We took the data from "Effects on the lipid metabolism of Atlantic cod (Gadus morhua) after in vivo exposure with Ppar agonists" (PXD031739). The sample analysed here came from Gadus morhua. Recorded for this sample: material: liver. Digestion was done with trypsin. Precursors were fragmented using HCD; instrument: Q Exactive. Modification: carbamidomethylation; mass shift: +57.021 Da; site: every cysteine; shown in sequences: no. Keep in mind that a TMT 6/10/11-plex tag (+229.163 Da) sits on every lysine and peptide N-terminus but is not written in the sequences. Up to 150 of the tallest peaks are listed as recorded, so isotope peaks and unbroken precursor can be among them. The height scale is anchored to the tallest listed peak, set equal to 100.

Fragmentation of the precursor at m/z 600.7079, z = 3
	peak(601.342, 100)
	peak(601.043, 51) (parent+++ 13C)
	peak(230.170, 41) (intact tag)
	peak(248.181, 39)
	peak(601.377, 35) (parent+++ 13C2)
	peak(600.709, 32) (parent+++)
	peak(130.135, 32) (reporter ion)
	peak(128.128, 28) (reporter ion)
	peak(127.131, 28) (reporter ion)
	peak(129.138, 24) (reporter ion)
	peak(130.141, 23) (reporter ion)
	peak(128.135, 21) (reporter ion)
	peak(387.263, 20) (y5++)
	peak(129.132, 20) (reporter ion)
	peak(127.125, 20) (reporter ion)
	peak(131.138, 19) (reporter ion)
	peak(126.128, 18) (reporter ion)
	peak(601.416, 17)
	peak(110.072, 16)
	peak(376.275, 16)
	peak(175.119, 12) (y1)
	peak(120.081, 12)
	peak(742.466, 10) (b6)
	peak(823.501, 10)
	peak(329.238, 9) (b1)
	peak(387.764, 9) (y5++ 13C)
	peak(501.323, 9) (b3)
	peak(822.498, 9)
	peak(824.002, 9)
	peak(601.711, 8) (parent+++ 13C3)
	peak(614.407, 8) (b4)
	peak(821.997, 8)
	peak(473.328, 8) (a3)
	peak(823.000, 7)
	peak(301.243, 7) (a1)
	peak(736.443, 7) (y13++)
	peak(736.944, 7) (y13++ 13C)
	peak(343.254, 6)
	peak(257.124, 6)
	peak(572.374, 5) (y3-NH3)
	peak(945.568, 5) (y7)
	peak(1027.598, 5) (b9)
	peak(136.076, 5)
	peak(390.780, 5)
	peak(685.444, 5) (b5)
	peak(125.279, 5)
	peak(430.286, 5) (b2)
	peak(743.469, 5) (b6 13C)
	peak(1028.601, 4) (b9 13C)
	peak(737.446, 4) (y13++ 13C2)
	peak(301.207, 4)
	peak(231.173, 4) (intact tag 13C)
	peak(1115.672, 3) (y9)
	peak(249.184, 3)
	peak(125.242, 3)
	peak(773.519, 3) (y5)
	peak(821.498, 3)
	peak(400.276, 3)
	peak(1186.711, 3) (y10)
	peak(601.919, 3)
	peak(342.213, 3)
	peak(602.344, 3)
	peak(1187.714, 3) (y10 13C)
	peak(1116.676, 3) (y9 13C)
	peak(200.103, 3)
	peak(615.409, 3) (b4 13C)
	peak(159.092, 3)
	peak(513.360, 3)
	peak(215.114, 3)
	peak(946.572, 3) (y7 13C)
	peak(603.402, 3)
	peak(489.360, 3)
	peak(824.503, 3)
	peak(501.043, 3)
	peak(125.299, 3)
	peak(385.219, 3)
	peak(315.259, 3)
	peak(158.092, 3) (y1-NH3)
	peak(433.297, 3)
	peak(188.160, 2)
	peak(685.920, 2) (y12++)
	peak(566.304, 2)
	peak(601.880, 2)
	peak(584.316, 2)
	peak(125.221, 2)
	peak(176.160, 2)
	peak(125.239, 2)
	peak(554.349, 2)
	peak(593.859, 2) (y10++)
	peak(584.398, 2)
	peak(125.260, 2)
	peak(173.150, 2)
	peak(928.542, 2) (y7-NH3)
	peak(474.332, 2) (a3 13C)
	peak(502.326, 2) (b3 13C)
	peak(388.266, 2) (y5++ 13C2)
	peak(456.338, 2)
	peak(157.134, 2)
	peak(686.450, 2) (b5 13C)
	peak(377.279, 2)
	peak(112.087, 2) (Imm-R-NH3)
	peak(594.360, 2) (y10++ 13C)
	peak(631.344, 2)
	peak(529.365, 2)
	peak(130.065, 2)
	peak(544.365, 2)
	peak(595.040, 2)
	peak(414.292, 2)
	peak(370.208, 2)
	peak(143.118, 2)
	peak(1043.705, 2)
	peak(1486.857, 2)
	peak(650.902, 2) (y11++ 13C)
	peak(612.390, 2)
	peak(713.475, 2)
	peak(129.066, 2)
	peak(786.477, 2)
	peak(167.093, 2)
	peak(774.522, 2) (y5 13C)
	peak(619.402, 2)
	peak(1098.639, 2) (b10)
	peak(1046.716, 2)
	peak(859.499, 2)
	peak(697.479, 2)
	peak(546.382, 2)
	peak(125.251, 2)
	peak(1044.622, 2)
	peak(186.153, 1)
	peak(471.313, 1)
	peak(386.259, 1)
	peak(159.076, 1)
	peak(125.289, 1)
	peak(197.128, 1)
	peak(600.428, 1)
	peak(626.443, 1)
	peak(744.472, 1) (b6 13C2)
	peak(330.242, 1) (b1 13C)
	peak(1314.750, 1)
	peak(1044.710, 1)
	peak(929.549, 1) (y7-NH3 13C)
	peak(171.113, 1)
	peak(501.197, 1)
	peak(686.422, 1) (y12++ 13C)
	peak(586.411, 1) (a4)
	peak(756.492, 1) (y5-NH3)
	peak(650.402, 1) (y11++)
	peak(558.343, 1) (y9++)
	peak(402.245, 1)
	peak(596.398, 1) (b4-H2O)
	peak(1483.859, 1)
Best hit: VTALAGIGDALGKR (0.99)
Mods: only the fixed ones
Molecular formula: C74[13C]8H144N20[15N]2O22
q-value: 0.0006
Neutral mass: 1799.102 Da